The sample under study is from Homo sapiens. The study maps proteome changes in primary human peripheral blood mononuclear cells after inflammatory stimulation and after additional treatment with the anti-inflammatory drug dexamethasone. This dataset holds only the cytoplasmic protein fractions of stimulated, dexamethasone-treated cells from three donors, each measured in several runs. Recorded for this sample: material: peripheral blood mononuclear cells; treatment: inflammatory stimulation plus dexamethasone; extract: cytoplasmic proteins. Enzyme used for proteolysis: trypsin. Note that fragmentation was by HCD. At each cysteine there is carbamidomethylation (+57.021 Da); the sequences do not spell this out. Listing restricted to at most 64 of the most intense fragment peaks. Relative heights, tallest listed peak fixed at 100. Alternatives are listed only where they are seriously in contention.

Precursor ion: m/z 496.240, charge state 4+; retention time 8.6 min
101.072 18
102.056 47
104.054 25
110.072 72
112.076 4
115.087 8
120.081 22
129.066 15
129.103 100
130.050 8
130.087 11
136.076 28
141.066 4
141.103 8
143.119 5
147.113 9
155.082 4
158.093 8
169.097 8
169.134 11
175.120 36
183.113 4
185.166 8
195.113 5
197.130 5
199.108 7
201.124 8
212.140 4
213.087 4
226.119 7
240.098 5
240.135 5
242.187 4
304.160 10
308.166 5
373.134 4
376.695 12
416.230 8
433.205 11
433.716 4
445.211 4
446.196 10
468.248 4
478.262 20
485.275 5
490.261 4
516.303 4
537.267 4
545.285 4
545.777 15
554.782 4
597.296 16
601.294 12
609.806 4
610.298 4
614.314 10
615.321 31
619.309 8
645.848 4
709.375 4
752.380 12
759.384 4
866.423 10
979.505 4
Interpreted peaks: 175.120 y1 +R | 478.262 y4 +TTT | 615.321 y5 +H | 308.166 y5^2+ | 752.380 y6 +H | 376.695 y6^2+ | 866.423 y7 +N | 433.716 y7^2+ | 979.505 y8 +L | 490.261 y8^2+ | 554.782 y9^2+ +Q[Deamidated] | 619.309 y10^2+ +E | 242.187 b2 +KL | 485.275 b4 +DQ | 614.314 b5 +E | 158.093 y1-17 | 545.777 y9-18^2+ | 610.298 y10-18^2+ | 468.248 b4-17 | 597.296 b5-17 | 373.134 int. DQE | 101.072 imm. Q | 102.056 imm. E | 104.054 imm. M | 110.072 imm. H
Call: KLDQEMEQ[Deamidated]LNHHTTTR
Estimated probability: 99%
Close rivals: none
Mods: deamidation on Q8
Elemental formula: C81H132N26O30S
Calculated monoisotopic mass: 1980.9323 Da
Cleavages seen: 11 of 15
Organism: Homo sapiens
Order taken from the database: K1-L2, D3-Q4